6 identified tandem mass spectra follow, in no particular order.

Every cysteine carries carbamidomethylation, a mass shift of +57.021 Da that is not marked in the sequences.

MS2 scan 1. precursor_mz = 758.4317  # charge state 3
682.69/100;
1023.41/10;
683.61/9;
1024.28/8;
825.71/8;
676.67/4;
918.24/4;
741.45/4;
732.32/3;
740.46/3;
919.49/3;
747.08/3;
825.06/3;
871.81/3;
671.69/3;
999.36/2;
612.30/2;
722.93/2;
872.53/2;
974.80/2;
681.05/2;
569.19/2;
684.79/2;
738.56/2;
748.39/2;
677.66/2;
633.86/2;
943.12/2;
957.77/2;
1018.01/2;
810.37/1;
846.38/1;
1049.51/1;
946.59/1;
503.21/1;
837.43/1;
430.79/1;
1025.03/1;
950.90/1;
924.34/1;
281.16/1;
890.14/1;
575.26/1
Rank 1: INGALNITLNLVKQNLQNHR, probability 0.85
Modifications: none | Formula: C98H169N33O29 | Precursor error: -1.4 ppm | Explained intensity: 53% | Protein's organism: Homo sapiens
Peak identities: y11++ or b13++ (682.69) | b14++ (747.08) | y18++ (1023.41)

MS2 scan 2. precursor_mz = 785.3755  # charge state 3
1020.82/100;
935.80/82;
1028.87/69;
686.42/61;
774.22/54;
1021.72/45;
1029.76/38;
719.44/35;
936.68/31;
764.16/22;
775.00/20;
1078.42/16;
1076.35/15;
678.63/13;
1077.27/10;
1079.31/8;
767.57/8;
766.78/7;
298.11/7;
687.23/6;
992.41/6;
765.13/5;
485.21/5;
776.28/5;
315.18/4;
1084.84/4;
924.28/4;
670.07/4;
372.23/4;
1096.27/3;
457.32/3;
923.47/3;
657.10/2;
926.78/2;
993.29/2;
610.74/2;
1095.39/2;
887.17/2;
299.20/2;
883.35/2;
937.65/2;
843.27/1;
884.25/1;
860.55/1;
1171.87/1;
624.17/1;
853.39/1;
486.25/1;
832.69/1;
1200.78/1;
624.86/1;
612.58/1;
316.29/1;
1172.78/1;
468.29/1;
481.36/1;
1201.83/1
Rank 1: WQGLPYSECSWEDGALISKK, probability 0.90
Modifications: only the fixed ones | Formula: C106H156N26O33S | Precursor error: -0.1 ppm | Explained intensity: 30%
Peak identities: b2-NH3 (298.11) | b2 (315.18) | b3 (372.23) | b4 (485.21) | b4 isotope (486.25) | y16++ (935.80) | y18++ (1020.82) | y19-NH3++ (1076.35) | y19++ (1084.84)

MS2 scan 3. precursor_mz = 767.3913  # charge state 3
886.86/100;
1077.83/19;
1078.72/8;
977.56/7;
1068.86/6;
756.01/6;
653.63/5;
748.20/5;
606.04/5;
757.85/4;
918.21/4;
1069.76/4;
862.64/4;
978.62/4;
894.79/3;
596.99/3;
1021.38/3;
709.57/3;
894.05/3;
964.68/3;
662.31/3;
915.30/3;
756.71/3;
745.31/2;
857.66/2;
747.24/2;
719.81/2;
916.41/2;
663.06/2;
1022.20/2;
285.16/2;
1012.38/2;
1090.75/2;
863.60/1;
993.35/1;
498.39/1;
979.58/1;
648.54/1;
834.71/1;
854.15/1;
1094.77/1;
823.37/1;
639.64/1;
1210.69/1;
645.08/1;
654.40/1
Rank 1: EKLCGPTEPCIMHFQVLLK, probability 0.90
Modifications: only the fixed ones | Formula: C102H166N26O28S3 | Precursor error: -0.3 ppm | Explained intensity: 11% | Protein's organism: Homo sapiens
Peak identities: y12++ (757.85) | b16++ (964.68) | b18++ (1077.83)

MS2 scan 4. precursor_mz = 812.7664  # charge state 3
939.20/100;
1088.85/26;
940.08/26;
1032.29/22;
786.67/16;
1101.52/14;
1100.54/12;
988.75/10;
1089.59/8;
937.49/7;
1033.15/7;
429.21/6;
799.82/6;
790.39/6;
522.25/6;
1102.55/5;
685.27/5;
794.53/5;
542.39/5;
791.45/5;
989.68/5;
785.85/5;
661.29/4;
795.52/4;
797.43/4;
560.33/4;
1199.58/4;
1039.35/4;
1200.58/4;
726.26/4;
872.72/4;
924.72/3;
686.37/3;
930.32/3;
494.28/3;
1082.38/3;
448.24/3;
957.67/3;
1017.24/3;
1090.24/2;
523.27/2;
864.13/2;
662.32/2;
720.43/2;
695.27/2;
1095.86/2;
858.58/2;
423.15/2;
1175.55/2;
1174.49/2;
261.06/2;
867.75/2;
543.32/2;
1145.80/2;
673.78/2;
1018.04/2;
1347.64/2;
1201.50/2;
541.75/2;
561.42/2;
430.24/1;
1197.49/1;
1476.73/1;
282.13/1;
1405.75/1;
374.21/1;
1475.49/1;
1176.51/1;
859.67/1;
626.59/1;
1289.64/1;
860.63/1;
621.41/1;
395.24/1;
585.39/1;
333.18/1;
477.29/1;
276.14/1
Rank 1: LFLSVPTEEPLKQSFTCALQK, probability 0.99
Modifications: only the fixed ones | Formula: C111H178N26O33S | Precursor error: +0.1 ppm | Explained intensity: 41% | Protein's organism: Homo sapiens
Peak identities: b5 (560.33) | b5 isotope (561.42) | y6 (720.43) | y8-NH3 (937.49) | y16++ (939.20) | y17++ (988.75) | y18++ (1032.29) | y9 (1082.38) | y19++ (1088.85)

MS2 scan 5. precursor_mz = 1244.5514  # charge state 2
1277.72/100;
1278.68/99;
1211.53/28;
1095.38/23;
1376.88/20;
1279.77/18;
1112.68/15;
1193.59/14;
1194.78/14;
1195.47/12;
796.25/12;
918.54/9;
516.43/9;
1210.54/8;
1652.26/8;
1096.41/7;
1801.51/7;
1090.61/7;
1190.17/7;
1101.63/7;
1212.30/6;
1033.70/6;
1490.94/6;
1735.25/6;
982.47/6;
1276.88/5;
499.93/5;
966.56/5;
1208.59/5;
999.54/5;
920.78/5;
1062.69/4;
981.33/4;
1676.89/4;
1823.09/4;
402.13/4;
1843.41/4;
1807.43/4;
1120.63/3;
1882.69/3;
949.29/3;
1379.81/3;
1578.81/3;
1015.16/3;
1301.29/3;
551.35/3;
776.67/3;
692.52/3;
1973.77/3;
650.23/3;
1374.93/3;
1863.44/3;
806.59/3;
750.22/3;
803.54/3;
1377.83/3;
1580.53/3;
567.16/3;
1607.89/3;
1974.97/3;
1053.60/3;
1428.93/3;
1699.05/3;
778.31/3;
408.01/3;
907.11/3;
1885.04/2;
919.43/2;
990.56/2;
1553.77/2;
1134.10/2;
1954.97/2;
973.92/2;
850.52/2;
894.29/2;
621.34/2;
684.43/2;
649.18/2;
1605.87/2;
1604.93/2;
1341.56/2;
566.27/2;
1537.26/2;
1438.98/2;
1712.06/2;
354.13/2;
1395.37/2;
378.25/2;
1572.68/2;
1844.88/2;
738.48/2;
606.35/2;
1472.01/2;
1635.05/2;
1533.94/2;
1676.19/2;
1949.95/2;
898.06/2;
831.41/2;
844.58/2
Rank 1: QCFDDFADLVPFDSWEPLMR, probability 0.99
Modifications: only the fixed ones | Formula: C113H158N26O34S2 | Precursor error: +0.3 ppm | Explained intensity: 57% | Protein's organism: Homo sapiens
Peak identities: y4 (516.43) | b4 (551.35) | b5-NH3 (649.18) | b6-NH3 (796.25) | y7 (918.54) | y7 isotope (919.43) | b8-H2O (981.33) | b8-NH3 (982.47) | b8 (999.54) | y8 (1033.70) | b9-NH3 (1095.38) | b9-NH3 isotope (1096.41) | b9 (1112.68) | b10-H2O (1193.59) | b10 (1211.53) | y10 (1277.72) | y10 isotope (1278.68) | y11 (1376.88) | y11 isotope (1377.83) | b13-NH3 (1553.77) | y13 (1604.93) | y13 isotope (1605.87) | y15 (1823.09) | b16-H2O (1954.97)

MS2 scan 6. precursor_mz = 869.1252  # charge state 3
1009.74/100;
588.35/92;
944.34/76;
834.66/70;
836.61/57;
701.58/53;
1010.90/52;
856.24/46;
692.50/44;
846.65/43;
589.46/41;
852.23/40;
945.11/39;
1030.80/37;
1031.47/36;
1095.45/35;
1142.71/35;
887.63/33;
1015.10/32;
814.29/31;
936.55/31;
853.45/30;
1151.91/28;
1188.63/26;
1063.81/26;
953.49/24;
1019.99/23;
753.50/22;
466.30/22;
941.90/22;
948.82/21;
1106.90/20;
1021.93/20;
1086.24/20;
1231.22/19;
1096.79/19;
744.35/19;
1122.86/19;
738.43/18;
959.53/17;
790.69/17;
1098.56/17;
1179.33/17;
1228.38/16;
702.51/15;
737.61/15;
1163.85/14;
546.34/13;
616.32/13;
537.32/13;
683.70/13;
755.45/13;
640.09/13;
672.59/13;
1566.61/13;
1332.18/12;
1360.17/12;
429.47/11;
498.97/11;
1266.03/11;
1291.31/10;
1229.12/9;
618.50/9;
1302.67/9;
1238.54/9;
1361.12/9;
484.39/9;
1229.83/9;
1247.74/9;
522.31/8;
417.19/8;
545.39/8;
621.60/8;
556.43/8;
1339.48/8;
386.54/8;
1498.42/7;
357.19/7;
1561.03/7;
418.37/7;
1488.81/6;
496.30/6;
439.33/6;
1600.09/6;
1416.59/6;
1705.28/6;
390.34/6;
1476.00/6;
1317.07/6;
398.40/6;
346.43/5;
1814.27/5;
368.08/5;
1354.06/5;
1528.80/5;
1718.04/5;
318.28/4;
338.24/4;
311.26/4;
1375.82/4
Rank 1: GFLVQFPFYFLSEESLLPSVGTK, probability 0.99
Modifications: none | Formula: C127H185N25O34 | Precursor error: +0.8 ppm | Explained intensity: 34% | Protein's organism: Homo sapiens
Peak identities: b3 (318.28) | b4 (417.19) | b5 (545.39) | y6 (588.35) | y6 isotope (589.46) | b6 (692.50) | y7 (701.58) | y7 isotope (702.51) | y8 (814.29) | b15-H2O++ (887.63) | b8 (936.55) | b16-H2O++ (944.34) | b17++ (1009.74) | y10 (1030.80) | y18++ (1031.47) | y19-H2O++ (1086.24) | y19++ (1095.45) | y14-H2O (1488.81)

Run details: The study's record names Homo sapiens and Mus musculus. Peptides were generated by digestion with trypsin. Fragment m/z values are accurate only to about 0.5.